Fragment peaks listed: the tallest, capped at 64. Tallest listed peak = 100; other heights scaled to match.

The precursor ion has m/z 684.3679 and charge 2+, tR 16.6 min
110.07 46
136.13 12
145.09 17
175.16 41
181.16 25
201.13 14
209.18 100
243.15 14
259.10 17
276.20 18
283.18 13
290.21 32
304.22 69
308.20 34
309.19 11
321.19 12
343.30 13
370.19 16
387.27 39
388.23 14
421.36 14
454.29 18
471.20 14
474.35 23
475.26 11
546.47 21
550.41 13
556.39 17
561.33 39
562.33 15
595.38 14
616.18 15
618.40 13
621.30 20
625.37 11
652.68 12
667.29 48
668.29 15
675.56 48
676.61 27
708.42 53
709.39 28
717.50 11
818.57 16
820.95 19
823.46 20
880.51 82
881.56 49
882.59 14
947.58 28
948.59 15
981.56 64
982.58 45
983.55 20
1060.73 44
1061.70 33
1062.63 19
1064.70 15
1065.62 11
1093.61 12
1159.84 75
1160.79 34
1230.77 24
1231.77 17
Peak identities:
209.18 → b2
1159.84 → y10
304.22 → y2
675.56 → prec-H2O 2+
1060.73 → y9
175.16 → y1
1160.79 → y10 isotope
308.20 → b3
1061.70 → y9 isotope
290.21 → b3-H2O
947.58 → y8
181.16 → a2
1230.77 → y11
474.35 → y8 2+
1231.77 → y11 isotope
818.57 → y7
616.18 → y11 2+
1064.70 → b10
948.59 → y8 isotope
421.36 → b4
618.40 → y5
550.41 → b5
717.50 → y6
1065.62 → b10 isotope
Ranking:
1. HAVLETVAKDER (prob. 0.99)
Mods: none | Molecular formula: C58H98N18O20 | Theoretical neutral mass: 1366.7205 Da | Mass error: +0.6 ppm | Explained intensity: 44% | Species: Toxoplasma gondii

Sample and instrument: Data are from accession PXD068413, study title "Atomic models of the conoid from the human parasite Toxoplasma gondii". The sample was prepared from Toxoplasma gondii. Cleaved with trypsin. Acquired on Orbitrap Eclipse. Fragments were measured at unit resolution, so match them within 0.5 m/z.